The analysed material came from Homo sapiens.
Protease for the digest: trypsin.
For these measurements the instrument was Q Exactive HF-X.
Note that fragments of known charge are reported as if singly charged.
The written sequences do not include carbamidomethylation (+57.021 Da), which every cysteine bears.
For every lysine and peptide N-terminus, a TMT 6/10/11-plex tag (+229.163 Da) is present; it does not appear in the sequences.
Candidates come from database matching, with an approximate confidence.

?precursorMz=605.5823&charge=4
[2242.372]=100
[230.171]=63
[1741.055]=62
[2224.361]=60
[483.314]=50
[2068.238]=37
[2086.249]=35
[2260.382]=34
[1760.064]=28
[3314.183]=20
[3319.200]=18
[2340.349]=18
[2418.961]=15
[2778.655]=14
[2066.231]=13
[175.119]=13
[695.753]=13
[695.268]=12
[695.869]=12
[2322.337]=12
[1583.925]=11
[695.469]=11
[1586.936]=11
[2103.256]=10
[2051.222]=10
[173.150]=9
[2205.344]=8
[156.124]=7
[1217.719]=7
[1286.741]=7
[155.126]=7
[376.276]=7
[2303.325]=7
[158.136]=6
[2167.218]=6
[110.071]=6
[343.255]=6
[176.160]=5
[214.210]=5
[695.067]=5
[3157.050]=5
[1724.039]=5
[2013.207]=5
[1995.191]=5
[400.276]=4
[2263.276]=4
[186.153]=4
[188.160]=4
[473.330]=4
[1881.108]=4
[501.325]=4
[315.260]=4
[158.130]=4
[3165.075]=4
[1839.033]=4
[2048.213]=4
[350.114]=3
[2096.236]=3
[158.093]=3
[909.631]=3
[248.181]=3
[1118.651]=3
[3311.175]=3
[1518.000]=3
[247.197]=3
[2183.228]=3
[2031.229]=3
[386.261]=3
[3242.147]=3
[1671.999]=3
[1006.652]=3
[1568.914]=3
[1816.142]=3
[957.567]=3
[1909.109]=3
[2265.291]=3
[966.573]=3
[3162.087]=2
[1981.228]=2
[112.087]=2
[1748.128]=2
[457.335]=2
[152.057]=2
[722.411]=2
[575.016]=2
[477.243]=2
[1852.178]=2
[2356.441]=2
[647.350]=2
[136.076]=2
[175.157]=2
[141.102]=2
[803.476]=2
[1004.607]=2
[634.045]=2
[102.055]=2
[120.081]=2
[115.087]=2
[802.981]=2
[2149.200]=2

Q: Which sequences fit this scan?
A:
  LGT(+79.97)PKS(+79.97)VNKAVSQSR | 99%

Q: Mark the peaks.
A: 112.087 [immonium R-NH3], 158.093 [y1-NH3], 175.119 [y1], 230.171 [intact tag], 315.260 [a1], 343.255 [b1], 400.276 [b2], 477.243 [y4], 483.314 [b3-H3PO4], 647.350 [y6], 966.573 [b12-H3PO4++], 1004.607 [y7], 1118.651 [y8], 1217.719 [y9], 1286.741 [y10-H3PO4], 1741.055 [y12-H3PO4], 1839.033 [y12]

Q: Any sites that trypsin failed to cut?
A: The chain stayed uncut after K5 and K9, which makes 2.

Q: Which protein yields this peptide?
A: Disks large-associated protein 5 (DLGAP5, Q15398), residues 637 to 651.

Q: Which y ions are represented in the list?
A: y1, y4, y6, y7, y8, y9 and y12.